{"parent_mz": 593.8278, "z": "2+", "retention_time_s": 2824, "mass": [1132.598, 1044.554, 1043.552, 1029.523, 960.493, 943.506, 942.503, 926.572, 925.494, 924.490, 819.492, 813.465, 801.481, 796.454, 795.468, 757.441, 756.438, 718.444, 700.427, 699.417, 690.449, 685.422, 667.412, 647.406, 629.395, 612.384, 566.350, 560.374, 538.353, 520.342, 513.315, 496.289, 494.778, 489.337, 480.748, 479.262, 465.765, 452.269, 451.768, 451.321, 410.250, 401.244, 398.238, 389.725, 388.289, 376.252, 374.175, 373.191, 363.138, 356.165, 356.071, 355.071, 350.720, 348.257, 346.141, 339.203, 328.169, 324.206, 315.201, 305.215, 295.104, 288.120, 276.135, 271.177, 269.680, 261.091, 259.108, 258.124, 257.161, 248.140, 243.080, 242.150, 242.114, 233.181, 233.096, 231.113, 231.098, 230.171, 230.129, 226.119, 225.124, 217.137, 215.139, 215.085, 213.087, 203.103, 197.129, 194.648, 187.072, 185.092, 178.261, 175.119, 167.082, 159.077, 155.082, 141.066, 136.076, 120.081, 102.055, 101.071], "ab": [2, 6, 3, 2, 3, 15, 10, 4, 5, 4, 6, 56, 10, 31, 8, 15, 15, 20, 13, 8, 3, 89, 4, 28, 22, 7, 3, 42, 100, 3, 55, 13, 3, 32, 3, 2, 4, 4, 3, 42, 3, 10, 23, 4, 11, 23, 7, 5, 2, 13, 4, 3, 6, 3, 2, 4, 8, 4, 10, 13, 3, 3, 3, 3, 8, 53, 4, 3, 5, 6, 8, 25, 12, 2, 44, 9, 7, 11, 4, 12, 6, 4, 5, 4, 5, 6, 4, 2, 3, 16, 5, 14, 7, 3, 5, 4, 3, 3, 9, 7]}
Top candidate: EMIQFSK(+304.21)
Match confidence: very likely
Modifications: a TMTpro tag on K7; Calculated monoisotopic mass: 1185.6388 Da; Precursor mass error: +1.9 ppm; Matched intensity: 42%; Bond coverage: 5 of 6; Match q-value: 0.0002; Organism: Mus musculus; Measured neutral mass: 1185.641 Da; Order not fixed by the main ion series: E1-M2
Fragment matches:
| m/z | ion |
|---|---|
| 101.071 | immonium Q |
| 102.055 | a1 |
| 120.081 | immonium F |
| 233.096 | a2 |
| 242.150 | int. IQ |
| 243.080 | b2-H2O |
| 248.140 | int. QF-CO |
| 261.091 | b2 |
| 276.135 | int. QF |
| 305.215 | tag ion |
| 356.165 | b3-H2O |
| 373.191 | int. MIQ |
| 374.175 | b3 |
| 398.238 | y4-H2O^2 |
| 451.321 | y1 |
| 520.342 | y2-H2O |
| 538.353 | y2 |
| 667.412 | y3-H2O |
| 685.422 | y3 |
| 795.468 | y4-H2O |
| 796.454 | y4-NH3 |
| 926.572 | y5 |

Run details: The sample originates from Mus musculus. Proteins were proteolysed with trypsin. Run on Orbitrap Fusion Lumos, fragmented with HCD.